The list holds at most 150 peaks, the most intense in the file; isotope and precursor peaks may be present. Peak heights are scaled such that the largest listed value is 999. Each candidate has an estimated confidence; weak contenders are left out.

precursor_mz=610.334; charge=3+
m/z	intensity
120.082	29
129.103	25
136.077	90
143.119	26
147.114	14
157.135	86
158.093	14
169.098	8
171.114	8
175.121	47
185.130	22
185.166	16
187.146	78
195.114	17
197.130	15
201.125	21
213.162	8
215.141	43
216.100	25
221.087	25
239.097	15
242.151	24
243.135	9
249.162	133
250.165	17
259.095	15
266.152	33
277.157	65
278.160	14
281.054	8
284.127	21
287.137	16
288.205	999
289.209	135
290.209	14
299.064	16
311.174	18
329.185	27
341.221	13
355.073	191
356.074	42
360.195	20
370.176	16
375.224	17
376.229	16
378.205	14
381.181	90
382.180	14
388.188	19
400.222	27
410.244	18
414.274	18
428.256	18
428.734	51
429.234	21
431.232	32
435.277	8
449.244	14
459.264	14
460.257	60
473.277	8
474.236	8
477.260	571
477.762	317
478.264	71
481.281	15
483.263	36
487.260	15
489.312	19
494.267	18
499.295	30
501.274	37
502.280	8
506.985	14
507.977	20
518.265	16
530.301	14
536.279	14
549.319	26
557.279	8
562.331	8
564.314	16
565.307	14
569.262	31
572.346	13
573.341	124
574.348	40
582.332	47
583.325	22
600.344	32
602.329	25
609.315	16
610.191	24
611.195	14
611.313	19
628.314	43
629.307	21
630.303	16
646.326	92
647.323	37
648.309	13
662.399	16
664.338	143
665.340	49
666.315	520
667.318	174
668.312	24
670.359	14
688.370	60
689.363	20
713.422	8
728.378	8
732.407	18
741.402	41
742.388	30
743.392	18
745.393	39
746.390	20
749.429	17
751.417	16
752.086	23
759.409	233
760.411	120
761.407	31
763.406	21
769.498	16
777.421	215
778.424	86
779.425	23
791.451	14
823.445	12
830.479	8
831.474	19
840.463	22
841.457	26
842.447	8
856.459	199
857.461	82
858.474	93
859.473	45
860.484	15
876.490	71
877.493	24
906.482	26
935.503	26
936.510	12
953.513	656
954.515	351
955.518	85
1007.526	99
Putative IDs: {"YLTASQLVPPADIGDLR": "99%"}
Modified residues: none
Theoretical neutral mass: 1827.9731 Da
Explained intensity: 72%
Species: Homo sapiens
Ion assignments: 175.121 (y_1), 288.205 (y_2), 460.257 (y_4), 573.341 (y_5), 688.370 (y_6), 759.409 (y_7), 856.459 (y_8), 428.734 (y_8++), 953.513 (y_9), 477.260 (y_9++), 277.157 (b_2), 378.205 (b_3), 449.244 (b_4), 536.279 (b_5), 664.338 (b_6), 777.421 (b_7), 876.490 (b_8), 158.093 (y_1-NH3), 670.359 (y_6-H2O), 741.402 (y_7-H2O), 935.503 (y_9-H2O), 360.195 (b_3-H2O), 431.232 (b_4-H2O), 518.265 (b_5-H2O), 646.326 (b_6-H2O), 858.474 (b_8-H2O), 249.162 (a_2), 749.429 (a_7), 143.119 (int. IG-CO), 169.098 (int. PA), 171.114 (int. IG), 185.166 (int. LV-CO), 187.146 (int. LT-CO), 195.114 (int. PP), 197.130 (int. VP), 213.162 (int. LV), 215.141 (int. LT), 216.100 (int. SQ), 242.151 (int. QL), 266.152 (int. PPA), 284.127 (int. PAD), 287.137 (int. ASQ), 311.174 (int. SQL-H2O), 329.185 (int. SQL), 341.221 (int. QLV), 381.181 (int. PPAD), 388.188 (int. TASQ), 400.222 (int. ASQL), 428.256 (int. SQLV), 494.267 (int. PPADI), 569.262 (int. PADIGD), 136.077 (immonium Y), 250.165 (a_2 iso1), 278.160 (b_2 iso1), 289.209 (y_2 iso1), 290.209 (y_2 iso2), 382.180 (int. PPAD iso1), 429.234 (y_8++ iso1), 477.762 (y_9++ iso1), 478.264 (y_9++ iso2), 574.348 (y_5 iso1), 647.323 (b_6-H2O iso1), 665.340 (b_6 iso1), 760.411 (y_7 iso1), 778.424 (b_7 iso1), 779.425 (b_7 iso2), 857.461 (y_8 iso1), 859.473 (b_8-H2O iso1), 860.484 (b_8-H2O iso2), 877.493 (b_8 iso1), 936.510 (y_9-H2O iso1), 954.515 (y_9 iso1), 955.518 (y_9 iso2)

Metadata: The sample comes from Homo sapiens. The digestion used trypsin. Dissociation method: HCD.